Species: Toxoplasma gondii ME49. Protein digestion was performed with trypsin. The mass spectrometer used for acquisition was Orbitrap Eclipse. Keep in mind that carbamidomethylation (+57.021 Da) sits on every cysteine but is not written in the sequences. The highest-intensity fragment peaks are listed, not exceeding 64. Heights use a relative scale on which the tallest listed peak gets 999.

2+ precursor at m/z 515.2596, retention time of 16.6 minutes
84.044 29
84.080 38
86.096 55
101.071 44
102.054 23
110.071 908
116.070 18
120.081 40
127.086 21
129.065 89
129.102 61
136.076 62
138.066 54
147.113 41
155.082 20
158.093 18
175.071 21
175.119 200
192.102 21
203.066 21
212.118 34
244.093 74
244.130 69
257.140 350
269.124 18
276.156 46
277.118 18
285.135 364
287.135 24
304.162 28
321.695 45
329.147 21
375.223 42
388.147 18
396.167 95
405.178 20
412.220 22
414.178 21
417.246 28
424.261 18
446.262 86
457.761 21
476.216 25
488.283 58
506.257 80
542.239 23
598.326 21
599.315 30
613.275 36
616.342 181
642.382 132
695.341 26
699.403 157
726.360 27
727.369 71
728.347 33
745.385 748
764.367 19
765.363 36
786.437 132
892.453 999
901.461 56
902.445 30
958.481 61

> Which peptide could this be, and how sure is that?
AGDSGPVAVEK
How sure: fairly high, 90%

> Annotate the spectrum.
147.113 y1, 276.156 y2, 375.223 y3, 446.262 y4, 642.382 y6, 321.695 y6++, 699.403 y7, 786.437 y8, 901.461 y9, 958.481 y10, 129.065 b2, 244.093 b3, 388.147 b5, 129.102 y1-H2O, 101.071 a2, 506.257 prec-H2O++, 84.044 immonium E-H2O, 84.080 immonium K-NH3, 102.054 immonium E

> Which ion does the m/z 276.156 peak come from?
Assignment for m/z 276.156: y2, i.e. the last 2 residues (EK), charge 1+.